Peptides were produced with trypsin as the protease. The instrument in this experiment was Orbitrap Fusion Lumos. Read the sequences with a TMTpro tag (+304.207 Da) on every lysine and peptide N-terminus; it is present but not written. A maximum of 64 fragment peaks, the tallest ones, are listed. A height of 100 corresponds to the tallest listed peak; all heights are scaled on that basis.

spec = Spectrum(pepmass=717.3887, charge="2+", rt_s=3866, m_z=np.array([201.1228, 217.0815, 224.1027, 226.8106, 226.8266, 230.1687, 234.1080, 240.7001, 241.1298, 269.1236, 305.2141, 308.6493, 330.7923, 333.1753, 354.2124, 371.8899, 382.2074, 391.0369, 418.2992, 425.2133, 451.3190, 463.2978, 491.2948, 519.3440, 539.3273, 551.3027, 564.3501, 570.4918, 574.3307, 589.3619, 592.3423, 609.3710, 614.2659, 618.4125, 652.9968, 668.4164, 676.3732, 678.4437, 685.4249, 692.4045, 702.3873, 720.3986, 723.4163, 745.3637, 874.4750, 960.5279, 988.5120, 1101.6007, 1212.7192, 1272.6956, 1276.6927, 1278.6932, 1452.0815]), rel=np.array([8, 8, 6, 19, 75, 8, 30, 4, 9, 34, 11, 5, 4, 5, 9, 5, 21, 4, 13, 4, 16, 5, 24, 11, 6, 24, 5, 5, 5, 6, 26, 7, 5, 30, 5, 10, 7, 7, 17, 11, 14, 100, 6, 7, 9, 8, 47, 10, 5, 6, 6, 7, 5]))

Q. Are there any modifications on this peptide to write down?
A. No, nothing to report.

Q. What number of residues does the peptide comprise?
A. 10 amino acid residues.

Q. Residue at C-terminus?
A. Asparagine (N)

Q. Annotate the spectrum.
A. 234.1080 [y2 +TN], 333.1753 [y3 +V], 491.2948 [b1 +W], 592.3423 [b2 +T], 720.3986 [b3 +Q], 874.4750 [b5 +PG], 988.5120 [b6 +N], 1101.6007 [b7 +I], 217.0815 [y2-NH3], 574.3307 [b2-H2O], 702.3873 [b3-H2O], 463.2978 [a1], 564.3501 [a2], 692.4045 [a3], 960.5279 [a6], 201.1228 [int(VT)], 269.1236 [int(PGN)], 382.2074 [int(PGNI)], 305.2141 [intact tag]

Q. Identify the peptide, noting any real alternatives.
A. WTQPGNIVTN
Chance of being right: 99%

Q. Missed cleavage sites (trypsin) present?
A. Missed sites: 0.

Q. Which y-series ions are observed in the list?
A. y2 and y3.